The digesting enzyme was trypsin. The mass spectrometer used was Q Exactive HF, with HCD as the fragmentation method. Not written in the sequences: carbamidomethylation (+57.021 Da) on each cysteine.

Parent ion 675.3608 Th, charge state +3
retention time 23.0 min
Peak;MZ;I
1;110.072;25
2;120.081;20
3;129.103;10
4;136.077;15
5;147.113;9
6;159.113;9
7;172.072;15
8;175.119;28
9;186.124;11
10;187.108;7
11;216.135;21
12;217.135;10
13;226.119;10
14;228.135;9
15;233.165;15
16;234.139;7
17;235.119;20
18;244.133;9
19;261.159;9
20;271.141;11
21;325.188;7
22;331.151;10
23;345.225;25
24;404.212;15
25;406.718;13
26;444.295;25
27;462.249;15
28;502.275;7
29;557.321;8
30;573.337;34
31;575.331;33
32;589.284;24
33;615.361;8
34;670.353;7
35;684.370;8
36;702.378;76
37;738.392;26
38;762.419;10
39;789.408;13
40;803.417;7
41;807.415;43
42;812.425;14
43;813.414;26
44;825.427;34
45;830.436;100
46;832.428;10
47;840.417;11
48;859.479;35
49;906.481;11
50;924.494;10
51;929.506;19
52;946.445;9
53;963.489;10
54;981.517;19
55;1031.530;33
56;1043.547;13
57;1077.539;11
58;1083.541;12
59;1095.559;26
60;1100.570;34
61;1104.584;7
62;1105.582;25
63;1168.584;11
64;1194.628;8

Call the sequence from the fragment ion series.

From precursor m/z 675.3608 and charge 3+, the neutral mass comes to 2023.061 Da.

y series | from C-terminus | start H2O + H+ (19.018):
y1 175.119: +156.101 = R
y3 345.225: +170.106 = maybe A + V, or G + L/I; order not shown
y4 444.295: +99.070 = V
y5 573.337: +129.042 = E
y6 702.378: +129.041 = E
y7 830.436: +128.058 = Q
y8 929.506: +99.070 = V
y9 1043.547: +114.041 = N
y10 1100.570: +57.023 = G
From the last y ion to the intact peptide (MH+): 923.50 = a gap, not read here

Start at 1.007 (a proton) and follow the b series from the N-terminus:
b2 235.119: +234.112 = maybe A + Y, or F + S, or H + P; order not shown
b4 462.249: +227.130 = maybe A + R, or L/I + N, or Q + V; order not shown
b5 575.331: +113.082 = L/I
b6 738.392: +163.061 = Y
b7 825.427: +87.035 = S
b8 924.494: +99.067 = V
b9 981.517: +57.023 = G
b10 1095.559: +114.042 = N
b11 1194.628: +99.069 = V

Reading, N- to C-terminus: <gap 234.112><gap 227.130>LYSVGNVQEEV<gap 170.106>R (unresolved stretches are given as masses). L = Leu or Ile.

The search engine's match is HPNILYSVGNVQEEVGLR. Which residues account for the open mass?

HP weighs 234.112, for the gap of 234.112.
NI weighs 227.127, for the gap of 227.130.
GL weighs 170.106, for the gap of 170.106.
The whole peptide comes to 2023.049 Da, against 2023.061 measured.

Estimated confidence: very high, 99%
Assignments: 830.436 = y7; 702.378 = y6; 807.415 = b7-H2O; 573.337 = y5; 1100.570 = y10; 825.427 = b7; 575.331 = b5; 175.119 = y1; 1095.559 = b10; 813.414 = y7-NH3; 738.392 = b6; 110.072 = imm H; 345.225 = y3; 444.295 = y4; 235.119 = b2; 929.506 = y8; 981.517 = b9; 172.072 = GN internal; 136.077 = imm Y; 462.249 = b4; 404.212 = b7-H2O^2; 812.425 = y7-H2O; 1043.547 = y9; 406.718 = y7-H2O^2; 1083.541 = y10-NH3; 271.141 = VGN internal; 906.481 = b8-H2O; 840.417 = b15^2; 1077.539 = b10-H2O; 331.151 = b3-H2O; 924.494 = b8; 228.135 = NI internal; 159.113 = SV-CO internal; 684.370 = y6-H2O; 557.321 = b5-H2O; 1194.628 = b11; 325.188 = PNI internal; 187.108 = SV internal